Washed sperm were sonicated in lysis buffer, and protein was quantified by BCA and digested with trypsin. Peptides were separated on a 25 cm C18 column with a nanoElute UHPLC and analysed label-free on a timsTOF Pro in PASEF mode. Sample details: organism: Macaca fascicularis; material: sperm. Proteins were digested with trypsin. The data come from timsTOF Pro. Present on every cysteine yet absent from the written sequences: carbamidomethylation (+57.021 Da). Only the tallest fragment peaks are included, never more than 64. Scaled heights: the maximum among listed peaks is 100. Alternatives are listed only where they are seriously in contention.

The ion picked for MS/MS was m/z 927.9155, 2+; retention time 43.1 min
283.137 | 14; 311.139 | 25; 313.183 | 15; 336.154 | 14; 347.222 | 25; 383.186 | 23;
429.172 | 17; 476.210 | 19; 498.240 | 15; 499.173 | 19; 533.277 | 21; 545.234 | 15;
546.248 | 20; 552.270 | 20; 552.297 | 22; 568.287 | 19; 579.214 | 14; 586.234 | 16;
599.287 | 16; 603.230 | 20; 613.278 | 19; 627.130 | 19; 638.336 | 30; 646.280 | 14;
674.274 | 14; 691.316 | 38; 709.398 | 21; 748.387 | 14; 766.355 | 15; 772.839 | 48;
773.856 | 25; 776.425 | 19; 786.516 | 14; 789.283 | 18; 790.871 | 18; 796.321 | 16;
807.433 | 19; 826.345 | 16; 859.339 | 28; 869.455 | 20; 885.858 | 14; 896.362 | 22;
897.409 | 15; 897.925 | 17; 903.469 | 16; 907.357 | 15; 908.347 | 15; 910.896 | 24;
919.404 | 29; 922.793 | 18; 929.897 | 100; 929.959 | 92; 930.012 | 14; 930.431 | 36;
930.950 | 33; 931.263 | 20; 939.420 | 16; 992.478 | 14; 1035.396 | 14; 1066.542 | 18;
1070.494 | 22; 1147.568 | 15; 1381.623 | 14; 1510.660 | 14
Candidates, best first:
  FYYAEDYHQQYLSK | 99%
Modifications: none
Mass error: -5.2 ppm
Share of listed intensity explained: 22%
Bond coverage: 8 of 13
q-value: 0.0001
Observed mass: 1853.816 Da
Residues whose order the peaks leave open: F1-Y2, H8-Q9, Q10-Y11, L12-K14
Fragment assignments:
283.137	a2+
311.139	b2+
347.222	y3+
545.234	b4+
638.336	y5+
646.280	a5+
674.274	b5+
691.316	y11++
748.387	y6-H2O+
772.839	y12++
903.469	y7+
919.404	precursor-NH3++
1066.542	y8+
1381.623	y11+